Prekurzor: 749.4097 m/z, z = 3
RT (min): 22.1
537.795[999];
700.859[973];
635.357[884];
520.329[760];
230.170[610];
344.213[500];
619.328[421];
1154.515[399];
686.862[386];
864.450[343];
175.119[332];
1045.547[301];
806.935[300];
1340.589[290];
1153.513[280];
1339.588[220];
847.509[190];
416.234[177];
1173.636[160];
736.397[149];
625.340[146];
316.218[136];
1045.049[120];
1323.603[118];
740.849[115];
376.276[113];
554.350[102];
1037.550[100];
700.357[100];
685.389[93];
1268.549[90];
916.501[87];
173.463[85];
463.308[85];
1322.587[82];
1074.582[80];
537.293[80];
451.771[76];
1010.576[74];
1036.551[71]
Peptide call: [TMT6plex]-ADK[TMT6plex]EGDYYVLNGSK[TMT6plex] [90%]
Modifications: a TMT 6/10/11-plex tag on the N-terminus, a TMT 6/10/11-plex tag on K3 and a TMT 6/10/11-plex tag on K14
Chemical formula: C92[13C]12H163N20[15N]3O31
Monoisotopic mass: 2245.2199 Da
Matched intensity: 43%
Precursor neutral mass: 2245.207 Da
Assignments: cleaved tag 230.170, y1 376.276, b2 416.234, b4(2+) 451.771, y2 463.308, y3 520.329, b6(2+) 537.795, b7(2+) 619.328, b8(2+) 700.859, b10(2+) 806.935, b6 1074.582

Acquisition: organism=Homo sapiens. Recorded for this sample: material: sperm from semen; clinical group: normal. Digested with trypsin. Fragment spectra were generated by HCD and measured on Orbitrap Fusion.